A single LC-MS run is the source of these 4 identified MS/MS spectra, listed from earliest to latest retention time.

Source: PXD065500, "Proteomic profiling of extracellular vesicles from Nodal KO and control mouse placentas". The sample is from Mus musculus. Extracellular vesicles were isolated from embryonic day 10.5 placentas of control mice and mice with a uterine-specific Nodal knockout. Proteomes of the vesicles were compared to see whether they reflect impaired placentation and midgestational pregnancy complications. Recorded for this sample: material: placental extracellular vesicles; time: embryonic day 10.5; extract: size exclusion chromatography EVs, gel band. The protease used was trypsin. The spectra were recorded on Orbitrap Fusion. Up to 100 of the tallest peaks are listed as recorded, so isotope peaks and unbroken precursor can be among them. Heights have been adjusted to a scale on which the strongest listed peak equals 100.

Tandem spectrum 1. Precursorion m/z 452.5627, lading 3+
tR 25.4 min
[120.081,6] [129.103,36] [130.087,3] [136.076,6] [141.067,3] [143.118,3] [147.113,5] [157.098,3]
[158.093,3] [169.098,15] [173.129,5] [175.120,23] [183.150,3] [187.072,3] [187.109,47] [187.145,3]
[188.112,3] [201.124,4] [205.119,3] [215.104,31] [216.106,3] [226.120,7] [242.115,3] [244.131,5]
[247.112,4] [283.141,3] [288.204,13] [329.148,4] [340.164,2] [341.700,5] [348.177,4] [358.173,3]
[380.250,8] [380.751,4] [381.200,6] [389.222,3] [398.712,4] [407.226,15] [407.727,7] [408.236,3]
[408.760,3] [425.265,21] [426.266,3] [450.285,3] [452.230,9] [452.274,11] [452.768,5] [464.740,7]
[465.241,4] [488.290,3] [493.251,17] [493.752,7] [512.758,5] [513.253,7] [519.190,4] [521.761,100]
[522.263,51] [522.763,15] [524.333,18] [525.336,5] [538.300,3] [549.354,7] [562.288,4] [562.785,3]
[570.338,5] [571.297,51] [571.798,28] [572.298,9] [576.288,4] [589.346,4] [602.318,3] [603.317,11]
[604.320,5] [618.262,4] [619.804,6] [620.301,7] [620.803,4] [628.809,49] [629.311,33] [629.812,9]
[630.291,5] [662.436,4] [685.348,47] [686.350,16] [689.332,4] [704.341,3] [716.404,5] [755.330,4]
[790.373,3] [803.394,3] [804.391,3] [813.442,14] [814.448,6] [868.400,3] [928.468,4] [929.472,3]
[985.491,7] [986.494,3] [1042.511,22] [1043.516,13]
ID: VDVGGDKC[+58.0055]VHLR, probable, 90%
Fragment annotation: y1 at 175.120 | y2 at 288.204 | y3 at 425.265 | y4 at 524.333 | y5 at 685.348 | y6 at 813.442 | y6(2+) at 407.226 | y7 at 928.468 | y7(2+) at 464.740 | y8 at 985.491 | y8(2+) at 493.251 | y9 at 1042.511 | y9(2+) at 521.761 | y9(3+) at 348.177 | y10(2+) at 571.297 | y10(3+) at 381.200 | y11(2+) at 628.809 | b2 at 215.104 | y1-NH3 at 158.093 | y3-NH3 at 408.236 | y6-NH3(2+) at 398.712 | y9-H2O(2+) at 512.758 | y9-NH3(2+) at 513.253 | y10-H2O(2+) at 562.288 | y11-H2O(2+) at 619.804 | y11-NH3(2+) at 620.301 | a2 at 187.109 | int VG-CO at 129.103 | int VG at 157.098 | int DK at 244.131 | int DVGG at 329.148 | int GGDK at 358.173 | a2 isotope at 188.112 | b2 isotope at 216.106 | y6(2+) isotope at 407.727 | y3 isotope at 426.266 | y7(2+) isotope at 465.241 | y8(2+) isotope at 493.752 | y9(2+) isotope at 522.263 | y9(2+) 2nd isotope at 522.763 | y4 isotope at 525.336 | y10-H2O(2+) isotope at 562.785 | y10(2+) isotope at 571.798 | y10(2+) 2nd isotope at 572.298 | y11-NH3(2+) isotope at 620.803 | y11(2+) isotope at 629.311 | y11(2+) 2nd isotope at 629.812 | y5 isotope at 686.350 | y6 isotope at 814.448 | y7 isotope at 929.472 | y8 isotope at 986.494 | y9 isotope at 1043.516

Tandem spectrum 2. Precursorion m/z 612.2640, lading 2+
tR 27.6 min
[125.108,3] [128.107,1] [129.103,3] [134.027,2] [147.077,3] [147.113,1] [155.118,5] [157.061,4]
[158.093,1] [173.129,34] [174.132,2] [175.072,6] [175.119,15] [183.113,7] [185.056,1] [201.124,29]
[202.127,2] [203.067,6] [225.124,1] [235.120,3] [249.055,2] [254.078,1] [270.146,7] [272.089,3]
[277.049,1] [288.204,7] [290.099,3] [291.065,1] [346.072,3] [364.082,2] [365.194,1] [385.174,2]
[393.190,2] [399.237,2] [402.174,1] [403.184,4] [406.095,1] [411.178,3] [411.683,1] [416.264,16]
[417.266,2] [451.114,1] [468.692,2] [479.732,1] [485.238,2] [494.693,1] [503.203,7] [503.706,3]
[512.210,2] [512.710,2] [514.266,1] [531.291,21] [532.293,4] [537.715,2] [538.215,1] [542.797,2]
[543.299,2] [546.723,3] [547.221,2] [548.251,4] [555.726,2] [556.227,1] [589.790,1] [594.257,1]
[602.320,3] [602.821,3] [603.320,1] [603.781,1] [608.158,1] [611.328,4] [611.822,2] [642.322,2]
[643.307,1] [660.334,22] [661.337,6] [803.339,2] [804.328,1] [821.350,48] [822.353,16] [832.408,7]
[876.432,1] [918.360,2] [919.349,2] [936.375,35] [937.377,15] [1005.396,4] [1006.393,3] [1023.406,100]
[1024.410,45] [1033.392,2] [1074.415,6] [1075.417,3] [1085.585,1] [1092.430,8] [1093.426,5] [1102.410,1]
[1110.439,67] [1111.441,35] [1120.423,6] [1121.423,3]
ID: LSSDC[+58.0055]EDQIR, probable, 90%
Fragment annotation: y1 at 175.119 | y2 at 288.204 | y3 at 416.264 | y4 at 531.291 | y5 at 660.334 | y6 at 821.350 | y6(2+) at 411.178 | y7 at 936.375 | y7(2+) at 468.692 | y8 at 1023.406 | y8(2+) at 512.210 | y9 at 1110.439 | y9(2+) at 555.726 | b2 at 201.124 | b4 at 403.184 | y1-NH3 at 158.093 | y3-NH3 at 399.237 | y4-NH3 at 514.266 | y5-H2O at 642.322 | y5-NH3 at 643.307 | y6-H2O at 803.339 | y6-NH3 at 804.328 | y6-H2O(2+) at 402.174 | y7-H2O at 918.360 | y7-NH3 at 919.349 | y8-H2O at 1005.396 | y8-H2O(2+) at 503.203 | y9-H2O at 1092.430 | y9-H2O(2+) at 546.723 | b2-H2O at 183.113 | b3-H2O at 270.146 | b4-H2O at 385.174 | a2 at 173.129 | int SS-CO at 147.077 | int SS-H2O at 157.061 | int SS at 175.072 | int SD-H2O at 185.056 | int SD at 203.067 | int DC[+58.0055]-CO at 249.055 | int SSD-H2O at 272.089 | int DC[+58.0055] at 277.049 | int SSD at 290.099 | int C[+58.0055]E at 291.065 | int SDC[+58.0055]-H2O at 346.072 | int SDC[+58.0055] at 364.082 | int DC[+58.0055]E at 406.095 | int SSDC[+58.0055] at 451.114 | a2 isotope at 174.132 | b2 isotope at 202.127 | y6(2+) isotope at 411.683 | y3 isotope at 417.266 | y8-H2O(2+) isotope at 503.706 | y8(2+) isotope at 512.710 | y4 isotope at 532.293 | y9-H2O(2+) isotope at 547.221 | y9(2+) isotope at 556.227 | y5 isotope at 661.337 | y6 isotope at 822.353 | y7 isotope at 937.377 | y8-H2O isotope at 1006.393 | y8 isotope at 1024.410 | y9-H2O isotope at 1093.426 | y9 isotope at 1111.441

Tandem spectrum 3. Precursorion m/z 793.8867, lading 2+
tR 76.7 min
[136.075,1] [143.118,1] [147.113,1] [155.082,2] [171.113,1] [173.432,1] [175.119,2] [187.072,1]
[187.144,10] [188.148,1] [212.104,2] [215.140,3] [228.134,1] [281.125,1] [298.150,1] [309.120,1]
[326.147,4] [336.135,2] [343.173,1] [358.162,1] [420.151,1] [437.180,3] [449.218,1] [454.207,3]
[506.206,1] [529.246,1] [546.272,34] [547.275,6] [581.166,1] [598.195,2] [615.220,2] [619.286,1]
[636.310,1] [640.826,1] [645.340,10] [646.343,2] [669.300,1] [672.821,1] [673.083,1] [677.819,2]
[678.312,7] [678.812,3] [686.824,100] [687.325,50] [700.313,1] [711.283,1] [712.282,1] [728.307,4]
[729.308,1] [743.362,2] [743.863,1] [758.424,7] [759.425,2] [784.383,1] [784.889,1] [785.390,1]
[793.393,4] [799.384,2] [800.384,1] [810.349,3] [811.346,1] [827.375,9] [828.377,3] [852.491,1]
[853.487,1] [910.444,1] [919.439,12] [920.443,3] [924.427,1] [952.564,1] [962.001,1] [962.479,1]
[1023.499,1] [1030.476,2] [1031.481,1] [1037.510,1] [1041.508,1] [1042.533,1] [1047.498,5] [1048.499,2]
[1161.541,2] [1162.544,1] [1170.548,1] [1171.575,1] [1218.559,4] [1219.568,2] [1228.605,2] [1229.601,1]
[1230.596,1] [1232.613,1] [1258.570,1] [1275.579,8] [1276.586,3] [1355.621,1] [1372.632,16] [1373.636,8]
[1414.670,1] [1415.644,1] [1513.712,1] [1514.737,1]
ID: TLPGGNQC[+58.0055]IVPIC[+58.0055]R, probable, 90%
Fragment annotation: y1 at 175.119 | y2 at 336.135 | y3 at 449.218 | y4 at 546.272 | y5 at 645.340 | y6 at 758.424 | y7 at 919.439 | y8 at 1047.498 | y9 at 1161.541 | y10 at 1218.559 | y11 at 1275.579 | y12 at 1372.632 | y12(2+) at 686.824 | y13(2+) at 743.362 | b2 at 215.140 | b10 at 1041.508 | y4-NH3 at 529.246 | y8-NH3 at 1030.476 | y11-NH3 at 1258.570 | y12-NH3 at 1355.621 | y12-NH3(2+) at 678.312 | b9-H2O at 924.427 | b10-H2O at 1023.499 | a2 at 187.144 | prec-H2O(2+) at 784.889 | int PG at 155.082 | int PGG at 212.104 | int PGGN at 326.147 | int PGGNQ at 454.207 | int PGGNQC[+58.0055] at 615.220 | a2 isotope at 188.148 | y4 isotope at 547.275 | y5 isotope at 646.343 | y12-NH3(2+) isotope at 678.812 | y12(2+) isotope at 687.325 | y13(2+) isotope at 743.863 | y6 isotope at 759.425 | prec-H2O(2+) isotope at 785.390 | y7 isotope at 920.443 | y8-NH3 isotope at 1031.481 | y8 isotope at 1048.499 | y9 isotope at 1162.544 | y10 isotope at 1219.568 | y11 isotope at 1276.586 | y12 isotope at 1373.636

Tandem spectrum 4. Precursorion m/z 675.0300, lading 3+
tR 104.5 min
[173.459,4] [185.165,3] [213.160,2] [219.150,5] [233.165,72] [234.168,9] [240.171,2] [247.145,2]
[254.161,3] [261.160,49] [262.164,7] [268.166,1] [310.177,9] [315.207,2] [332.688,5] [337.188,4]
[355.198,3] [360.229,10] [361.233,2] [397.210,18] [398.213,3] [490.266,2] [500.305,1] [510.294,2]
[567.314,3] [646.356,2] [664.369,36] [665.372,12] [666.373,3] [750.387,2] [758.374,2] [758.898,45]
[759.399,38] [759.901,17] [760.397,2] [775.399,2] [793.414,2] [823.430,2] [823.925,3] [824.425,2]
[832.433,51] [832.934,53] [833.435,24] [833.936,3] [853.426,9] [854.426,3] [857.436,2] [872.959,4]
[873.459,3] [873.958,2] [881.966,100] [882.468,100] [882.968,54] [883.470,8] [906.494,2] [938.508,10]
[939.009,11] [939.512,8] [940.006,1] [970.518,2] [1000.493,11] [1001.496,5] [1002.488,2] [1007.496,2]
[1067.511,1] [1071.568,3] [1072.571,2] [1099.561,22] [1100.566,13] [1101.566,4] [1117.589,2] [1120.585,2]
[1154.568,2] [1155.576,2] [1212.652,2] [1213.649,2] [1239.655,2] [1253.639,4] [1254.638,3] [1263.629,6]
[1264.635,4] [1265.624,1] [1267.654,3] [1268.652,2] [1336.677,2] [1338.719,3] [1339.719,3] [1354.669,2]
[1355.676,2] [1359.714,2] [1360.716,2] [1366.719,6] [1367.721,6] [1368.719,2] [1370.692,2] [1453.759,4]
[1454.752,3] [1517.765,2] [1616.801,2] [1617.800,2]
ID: FLVFPRPVC[+58.0055]LEPGISYK, probable, 90%
Fragment annotation: y2 at 310.177 | y3 at 397.210 | y4 at 510.294 | y5 at 567.314 | y6 at 664.369 | y6(2+) at 332.688 | y7 at 793.414 | y8 at 906.494 | y9 at 1067.511 | y11 at 1263.629 | y13(2+) at 758.898 | y14(2+) at 832.433 | y15(2+) at 881.966 | y16(2+) at 938.508 | b2 at 261.160 | b3 at 360.229 | b9 at 1117.589 | b11 at 1359.714 | y6-H2O at 646.356 | y7-H2O at 775.399 | y13-NH3(2+) at 750.387 | y14-H2O(2+) at 823.430 | y14-NH3(2+) at 823.925 | y15-H2O(2+) at 872.959 | a2 at 233.165 | int LV-CO at 185.165 | int LV at 213.160 | int VF-CO at 219.150 | int VF at 247.145 | int PR at 254.161 | int PGI at 268.166 | int PGIS at 355.198 | int VFPR at 500.305 | a2 isotope at 234.168 | b2 isotope at 262.164 | b3 isotope at 361.233 | y3 isotope at 398.213 | y6 isotope at 665.372 | y6 2nd isotope at 666.373 | y13(2+) isotope at 759.399 | y13(2+) 2nd isotope at 759.901 | y13(2+) 3rd isotope at 760.397 | y14-NH3(2+) isotope at 824.425 | y14(2+) isotope at 832.934 | y14(2+) 2nd isotope at 833.435 | y14(2+) 3rd isotope at 833.936 | y15-H2O(2+) isotope at 873.459 | y15-H2O(2+) 2nd isotope at 873.958 | y15(2+) isotope at 882.468 | y15(2+) 2nd isotope at 882.968 | y15(2+) 3rd isotope at 883.470 | y16(2+) isotope at 939.009 | y16(2+) 2nd isotope at 939.512 | y16(2+) 3rd isotope at 940.006 | y11 isotope at 1264.635 | y11 2nd isotope at 1265.624 | b11 isotope at 1360.716